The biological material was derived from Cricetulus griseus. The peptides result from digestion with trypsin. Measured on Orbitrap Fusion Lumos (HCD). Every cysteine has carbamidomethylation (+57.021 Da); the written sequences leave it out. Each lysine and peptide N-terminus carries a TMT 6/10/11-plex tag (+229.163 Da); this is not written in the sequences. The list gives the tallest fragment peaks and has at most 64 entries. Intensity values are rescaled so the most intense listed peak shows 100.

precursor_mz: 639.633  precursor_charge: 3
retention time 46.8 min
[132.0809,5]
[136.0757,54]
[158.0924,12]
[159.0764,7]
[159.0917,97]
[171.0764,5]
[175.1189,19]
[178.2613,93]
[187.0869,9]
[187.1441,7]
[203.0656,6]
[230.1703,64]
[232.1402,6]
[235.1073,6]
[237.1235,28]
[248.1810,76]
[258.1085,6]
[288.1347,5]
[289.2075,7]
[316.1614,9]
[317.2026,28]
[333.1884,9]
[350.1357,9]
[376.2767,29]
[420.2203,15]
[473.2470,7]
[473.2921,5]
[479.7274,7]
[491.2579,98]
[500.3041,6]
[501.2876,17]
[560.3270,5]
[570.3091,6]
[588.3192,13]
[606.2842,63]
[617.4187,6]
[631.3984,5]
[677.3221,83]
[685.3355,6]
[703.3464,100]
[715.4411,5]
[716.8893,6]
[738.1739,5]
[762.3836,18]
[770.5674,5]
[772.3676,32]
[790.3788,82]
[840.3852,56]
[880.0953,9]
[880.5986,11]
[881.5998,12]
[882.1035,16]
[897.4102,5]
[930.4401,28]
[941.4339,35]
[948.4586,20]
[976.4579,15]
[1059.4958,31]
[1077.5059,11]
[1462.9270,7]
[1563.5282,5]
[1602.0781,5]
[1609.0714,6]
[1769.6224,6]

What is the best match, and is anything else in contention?
SPSSDSWTYADASTGR, 99%

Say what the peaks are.
- y(1), 175.1189
- y(2), 232.1402
- y(3), 333.1884
- y(4), 420.2203
- y(5), 491.2579
- y(6), 606.2842
- y(7), 677.3221
- y(8), 840.3852
- y(9), 941.4339
- b(1), 317.2026
- b(3), 501.2876
- b(4), 588.3192
- b(5), 703.3464
- b(6), 790.3788
- b(7), 976.4579
- b(8), 1077.5059
- y(1)-NH3, 158.0924
- y(3)-NH3, 316.1614
- y(5)-H2O, 473.2470
- b(4)-H2O, 570.3091
- b(5)-H2O, 685.3355
- b(6)-H2O, 772.3676
- b(8)-H2O, 1059.4958
- a(1), 289.2075
- a(3), 473.2921
- a(4), 560.3270
- a(6), 762.3836
- a(7), 948.4586
- internal AS, 159.0764
- internal SD, 203.0656
- internal YA, 235.1073
- internal ADA, 258.1085
- internal WT, 288.1347
- internal YAD, 350.1357
- immonium Y, 136.0757
- immonium W, 159.0917
- tag ion, 230.1703

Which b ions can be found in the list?
b1, b3, b4, b5, b6, b7 and b8.

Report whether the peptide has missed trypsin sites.
No missed cleavages.

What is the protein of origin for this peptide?
ADP-ribosylation factor GTPase-activating protein 1 (Arfgap1, A0A9J7JU57), residues 468 to 483 (shared; other genes: 4).